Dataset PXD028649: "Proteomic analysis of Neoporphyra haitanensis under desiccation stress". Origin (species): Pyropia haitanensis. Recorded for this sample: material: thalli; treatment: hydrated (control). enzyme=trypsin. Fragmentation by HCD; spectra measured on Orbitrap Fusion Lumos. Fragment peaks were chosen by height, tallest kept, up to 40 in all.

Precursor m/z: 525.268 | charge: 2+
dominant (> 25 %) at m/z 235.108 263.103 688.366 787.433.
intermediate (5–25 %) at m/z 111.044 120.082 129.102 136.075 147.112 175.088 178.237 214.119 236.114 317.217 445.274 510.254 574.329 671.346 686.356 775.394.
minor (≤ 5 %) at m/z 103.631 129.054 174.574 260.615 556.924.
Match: DFVNEQGIK [confident, 99%]
Mods: none; Chemical formula: C46H72N12O16; Matched intensity: 76%; Bonds covered: 6 of 8; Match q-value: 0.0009; Protein match: Uncharacterized protein (I4F81_005985, A0ACC3BZZ0); Position in protein: 153-161
Explained peaks: imm. F = 120.08, y1-H2O = 129.10, y1 = 147.11, internal VN = 214.12, a2 = 235.11, b2 = 263.10, y3 = 317.22, y4 = 445.27, y5 = 574.33, y6-NH3 = 671.35, y6 = 688.37, y7 = 787.43